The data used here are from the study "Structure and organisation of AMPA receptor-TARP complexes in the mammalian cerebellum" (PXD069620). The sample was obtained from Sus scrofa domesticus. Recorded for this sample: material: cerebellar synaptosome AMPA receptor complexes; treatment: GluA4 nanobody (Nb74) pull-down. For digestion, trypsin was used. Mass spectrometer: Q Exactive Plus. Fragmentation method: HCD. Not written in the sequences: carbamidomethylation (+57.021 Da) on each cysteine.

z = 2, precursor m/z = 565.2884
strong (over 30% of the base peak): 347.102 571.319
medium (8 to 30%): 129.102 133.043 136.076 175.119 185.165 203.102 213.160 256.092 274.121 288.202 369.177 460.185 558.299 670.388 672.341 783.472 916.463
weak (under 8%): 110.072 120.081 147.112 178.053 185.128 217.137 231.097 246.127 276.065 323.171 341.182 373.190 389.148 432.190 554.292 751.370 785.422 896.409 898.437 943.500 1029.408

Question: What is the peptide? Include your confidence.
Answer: ADCLVPGEIR
Conf.: 99%
Next best: none in contention

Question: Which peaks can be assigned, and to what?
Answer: {"y1": 175.119, "y2": 288.202, "y5": 571.319, "y6": 670.388, "y7": 783.472, "y8": 943.500, "b3": 347.102, "b4": 460.185, "y5-NH3": 554.292, "a4": 432.190, "internal-LV-CO": 185.165, "internal-LV": 213.160, "internal-CL-CO": 246.127, "internal-CL": 274.121, "internal-DC": 276.065, "internal-CLV": 373.190, "internal-DCL": 389.148, "imm. C(cam)": 133.043}

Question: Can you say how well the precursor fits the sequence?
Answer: The m/z calculates to 565.2871, so the error is +2.2 ppm.

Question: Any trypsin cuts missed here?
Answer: Zero.

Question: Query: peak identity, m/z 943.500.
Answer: m/z 943.500 corresponds to y8, i.e. the last 8 residues (CLVPGEIR), charge 1+.

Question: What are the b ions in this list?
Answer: b3 and b4.